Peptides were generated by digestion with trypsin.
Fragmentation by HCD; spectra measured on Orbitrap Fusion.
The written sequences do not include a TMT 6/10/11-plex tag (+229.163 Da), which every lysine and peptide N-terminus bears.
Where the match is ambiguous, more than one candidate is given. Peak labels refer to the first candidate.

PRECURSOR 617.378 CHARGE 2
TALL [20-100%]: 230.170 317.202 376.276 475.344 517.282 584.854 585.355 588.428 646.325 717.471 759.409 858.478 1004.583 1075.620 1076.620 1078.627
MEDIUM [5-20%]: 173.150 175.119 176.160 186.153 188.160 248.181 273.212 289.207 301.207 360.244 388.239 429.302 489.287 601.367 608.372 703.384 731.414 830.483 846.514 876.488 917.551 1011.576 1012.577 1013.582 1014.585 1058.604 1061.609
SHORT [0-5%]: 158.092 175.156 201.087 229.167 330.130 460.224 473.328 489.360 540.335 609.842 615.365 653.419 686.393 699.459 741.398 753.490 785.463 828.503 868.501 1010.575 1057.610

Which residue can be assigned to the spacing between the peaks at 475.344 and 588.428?
That is a gap of 113.084, so it matches leucine or isoleucine (L/I) (residue mass 113.084).

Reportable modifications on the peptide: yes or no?
No, nothing to report.

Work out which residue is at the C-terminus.
Lysine, written K.

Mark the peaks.
230.170: intact tag | 376.276: y1 | 646.325: b4 | 759.409: b5 | 858.478: b6 | 475.344: y2 | 517.282: b3 | 588.428: y3 | 317.202: b1 | 717.471: y4 | 917.551: y6 | 388.239: b2 | 608.372: parent-H2O++ | 846.514: y5 | 731.414: a5 | 289.207: a1 | 489.287: a3 | 360.244: a2 | 830.483: a6 | 330.130: internal-AEE | 699.459: y4-H2O | 828.503: y5-H2O | 201.087: internal-AE | 741.398: b5-H2O

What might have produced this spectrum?
SAEELVK
Probability: 99%
Runners-up: none

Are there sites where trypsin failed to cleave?
Missed sites: 0.

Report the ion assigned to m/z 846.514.
Assignment for m/z 846.514: y5, i.e. the last 5 residues (EELVK), charge 1+.